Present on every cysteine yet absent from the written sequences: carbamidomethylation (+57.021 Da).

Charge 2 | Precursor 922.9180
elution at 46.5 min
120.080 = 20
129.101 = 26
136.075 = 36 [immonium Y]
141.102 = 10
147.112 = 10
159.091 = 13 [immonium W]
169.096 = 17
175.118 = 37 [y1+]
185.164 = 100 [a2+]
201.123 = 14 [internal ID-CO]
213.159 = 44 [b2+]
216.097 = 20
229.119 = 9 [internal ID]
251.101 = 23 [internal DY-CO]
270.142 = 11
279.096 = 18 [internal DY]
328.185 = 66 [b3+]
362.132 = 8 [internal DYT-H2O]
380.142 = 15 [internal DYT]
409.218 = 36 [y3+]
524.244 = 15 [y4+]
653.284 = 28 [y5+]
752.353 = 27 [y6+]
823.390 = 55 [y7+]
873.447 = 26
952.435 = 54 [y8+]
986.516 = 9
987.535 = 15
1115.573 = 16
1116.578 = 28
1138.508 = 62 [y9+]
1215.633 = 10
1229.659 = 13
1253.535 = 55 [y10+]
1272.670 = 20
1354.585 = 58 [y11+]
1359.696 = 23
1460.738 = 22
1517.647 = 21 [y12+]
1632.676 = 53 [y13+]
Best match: VIDYTDWEAVEDYAR
Conf.: very strong, 99%
Modifications: none
Chemical formula: C83H117N19O29
Error: -2.7 ppm
Cleavages seen: 12 of 14
Neutral mass: 1843.821 Da
Peptide ends: one end was not made by the enzyme
Order not shown by the fragments: V1-I2, Y13-A14

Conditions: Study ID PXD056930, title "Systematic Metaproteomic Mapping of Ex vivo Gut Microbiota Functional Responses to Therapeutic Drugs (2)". Sample details: organism: human gut metagenome; material: feces (ex vivo cultured gut microbiota). Enzyme used for proteolysis: trypsin. These are HCD spectra acquired on Orbitrap Exploris 480.